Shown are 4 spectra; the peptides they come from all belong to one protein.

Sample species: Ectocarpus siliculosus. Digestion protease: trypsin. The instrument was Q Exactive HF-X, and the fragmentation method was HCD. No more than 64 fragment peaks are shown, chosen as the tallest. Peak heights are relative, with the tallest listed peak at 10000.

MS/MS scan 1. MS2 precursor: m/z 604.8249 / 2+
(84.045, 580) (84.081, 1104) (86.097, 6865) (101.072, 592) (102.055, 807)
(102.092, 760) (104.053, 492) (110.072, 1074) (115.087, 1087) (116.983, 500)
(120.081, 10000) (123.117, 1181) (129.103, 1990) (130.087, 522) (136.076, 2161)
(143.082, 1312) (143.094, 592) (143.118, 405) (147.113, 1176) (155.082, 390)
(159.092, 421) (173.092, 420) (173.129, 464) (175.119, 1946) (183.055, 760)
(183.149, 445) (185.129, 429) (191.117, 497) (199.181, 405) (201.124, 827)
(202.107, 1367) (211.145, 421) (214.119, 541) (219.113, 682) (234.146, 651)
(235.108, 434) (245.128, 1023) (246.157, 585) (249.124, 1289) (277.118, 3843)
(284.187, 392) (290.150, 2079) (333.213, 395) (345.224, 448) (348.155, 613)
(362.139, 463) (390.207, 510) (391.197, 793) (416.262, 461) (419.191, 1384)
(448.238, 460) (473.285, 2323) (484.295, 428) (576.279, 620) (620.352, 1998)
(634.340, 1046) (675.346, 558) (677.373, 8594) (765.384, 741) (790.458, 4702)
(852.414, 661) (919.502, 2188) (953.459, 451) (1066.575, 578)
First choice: AAFELGFGAVAR - very strong, 99%
Fragment matches: imm F at 120.08; y7 at 677.37; imm L/I at 86.10; y8 at 790.46; internal FE at 277.12; y5 at 473.29; y9 at 919.50; b3 at 290.15; y6 at 620.35; y1 at 175.12; b4 at 419.19; b2 at 143.08; internal FE-CO at 249.12; a2 at 115.09; imm E at 102.06; a4 at 391.20; internal AF at 219.11; internal AFE at 348.16; y2 at 246.16; imm E-H2O at 84.05; y10 at 1066.58; internal AF-CO at 191.12; y4 at 416.26; y3 at 345.22
Looks chimeric with: VNQAYVIATSMSVDVSK, 3+, precursor 604.65. Ions: y1 at 147.11; b2 at 214.12; y2 at 234.15; y3 at 333.21; y4 at 448.24; b5 at 576.28; y6 at 634.34; b6 at 675.35; y7 at 765.38; y8 at 852.41; y9 at 953.46

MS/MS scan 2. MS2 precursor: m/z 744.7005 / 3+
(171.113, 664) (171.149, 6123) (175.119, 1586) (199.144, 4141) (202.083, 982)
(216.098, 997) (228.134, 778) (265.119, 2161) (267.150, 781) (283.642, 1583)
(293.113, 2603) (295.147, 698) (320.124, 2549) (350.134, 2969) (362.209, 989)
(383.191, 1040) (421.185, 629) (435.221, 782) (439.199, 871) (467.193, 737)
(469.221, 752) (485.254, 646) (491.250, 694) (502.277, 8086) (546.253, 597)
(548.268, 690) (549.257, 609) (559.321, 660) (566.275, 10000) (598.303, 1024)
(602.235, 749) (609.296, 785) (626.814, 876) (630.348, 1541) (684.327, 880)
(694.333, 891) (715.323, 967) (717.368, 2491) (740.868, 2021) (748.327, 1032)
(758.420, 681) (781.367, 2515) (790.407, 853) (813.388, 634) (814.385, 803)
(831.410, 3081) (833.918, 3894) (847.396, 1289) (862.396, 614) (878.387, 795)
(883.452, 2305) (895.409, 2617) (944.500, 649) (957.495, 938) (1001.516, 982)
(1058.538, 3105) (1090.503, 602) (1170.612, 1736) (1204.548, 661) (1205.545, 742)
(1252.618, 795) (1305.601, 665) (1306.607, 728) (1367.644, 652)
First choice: GDFFVSVLDGHGGWQAAELAR - very strong, 99%
Fragment matches: y16 2+ at 833.92; y10 at 1058.54; b3 at 320.12; y17 2+ at 883.45; y14 2+ at 740.87; y1 at 175.12; y11 2+ at 598.30; y9 at 1001.52; y13 2+ at 684.33; y12 2+ at 626.81; a4 at 439.20; y15 2+ at 790.41; y12 at 1252.62; b4 at 467.19; y7 at 758.42; y5 at 559.32; y13 at 1367.64; y8 at 944.50
Looks chimeric with: VVYEGLTGGLDFLKDDENINSQPFM[Oxidation]R, 4+, precursor 744.11. Ions: b2 at 199.14; b3 at 362.21; y3 at 469.22; b4 at 491.25; b5 at 548.27; y4 at 566.28; y5 at 694.33; y6 at 781.37; y7 at 895.41

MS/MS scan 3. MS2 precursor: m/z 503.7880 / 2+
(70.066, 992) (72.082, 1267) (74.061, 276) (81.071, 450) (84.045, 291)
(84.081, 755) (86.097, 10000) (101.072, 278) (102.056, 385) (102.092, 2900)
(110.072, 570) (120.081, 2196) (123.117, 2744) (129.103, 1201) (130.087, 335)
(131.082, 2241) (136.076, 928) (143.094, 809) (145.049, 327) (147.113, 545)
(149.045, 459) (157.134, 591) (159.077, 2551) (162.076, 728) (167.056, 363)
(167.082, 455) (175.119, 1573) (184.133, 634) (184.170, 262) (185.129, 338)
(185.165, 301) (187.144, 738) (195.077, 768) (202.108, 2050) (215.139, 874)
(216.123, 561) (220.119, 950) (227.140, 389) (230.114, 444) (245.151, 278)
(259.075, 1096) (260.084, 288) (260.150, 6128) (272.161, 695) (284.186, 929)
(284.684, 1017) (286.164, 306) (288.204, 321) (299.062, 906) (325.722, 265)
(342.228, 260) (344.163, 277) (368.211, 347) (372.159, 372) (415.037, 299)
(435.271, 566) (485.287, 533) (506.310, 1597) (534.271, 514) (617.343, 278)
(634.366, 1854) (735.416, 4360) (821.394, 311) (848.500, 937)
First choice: SAITQAFLR - very strong, 99%
Fragment matches: imm L/I at 86.10; y6 at 735.42; b2 at 159.08; a2 at 131.08; imm F at 120.08; y5 at 634.37; y4 at 506.31; y1 at 175.12; y7 at 848.50; internal IT at 215.14; internal IT-CO at 187.14; b3 at 272.16; internal AI-CO at 157.13; y3 at 435.27; internal TQ at 230.11; y6 2+ at 368.21; internal AI at 185.13; y2 at 288.20; imm Q-NH3 at 84.05; imm Q at 101.07; y5-NH3 at 617.34; imm T at 74.06

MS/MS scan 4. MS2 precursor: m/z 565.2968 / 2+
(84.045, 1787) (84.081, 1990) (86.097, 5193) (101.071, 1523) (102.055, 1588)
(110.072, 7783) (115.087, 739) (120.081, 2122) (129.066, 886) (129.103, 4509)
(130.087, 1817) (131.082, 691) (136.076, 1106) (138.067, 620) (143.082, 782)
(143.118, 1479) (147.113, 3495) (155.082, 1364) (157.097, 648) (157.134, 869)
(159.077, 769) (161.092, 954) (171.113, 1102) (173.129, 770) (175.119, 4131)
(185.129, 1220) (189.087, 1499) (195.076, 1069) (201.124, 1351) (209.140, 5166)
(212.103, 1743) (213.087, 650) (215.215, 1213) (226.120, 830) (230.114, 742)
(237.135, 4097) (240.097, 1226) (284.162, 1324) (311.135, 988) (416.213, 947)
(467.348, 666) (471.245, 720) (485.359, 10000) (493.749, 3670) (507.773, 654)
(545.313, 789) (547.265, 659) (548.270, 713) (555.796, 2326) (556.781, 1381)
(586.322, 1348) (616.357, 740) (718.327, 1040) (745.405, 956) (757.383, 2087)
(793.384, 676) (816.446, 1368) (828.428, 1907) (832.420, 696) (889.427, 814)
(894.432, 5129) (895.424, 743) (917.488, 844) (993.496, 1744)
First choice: TSLAGNPDQVK - very strong, 99%
Fragment matches: imm L/I at 86.10; y1-H2O at 129.10; y1 at 147.11; y7 at 757.38; imm K-NH3 at 84.08; y8 at 828.43; y1-NH3 at 130.09; imm Q-NH3 at 84.05; imm Q at 101.07; b2 at 189.09; precursor-NH3 2+ at 556.78; y5 at 586.32; b3-H2O at 284.16; a2 at 161.09

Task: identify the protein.
PPM-type phosphatase domain-containing protein (Esi_0136_0048, D7FJS4).

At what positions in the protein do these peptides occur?
GDFFVSVLDGHGGWQAAELAR (132-152), TSLAGNPDQVK (165-175), SAITQAFLR (176-184), AAFELGFGAVAR (195-206).

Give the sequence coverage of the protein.
Together they cover 53 out of 470 residues (11%).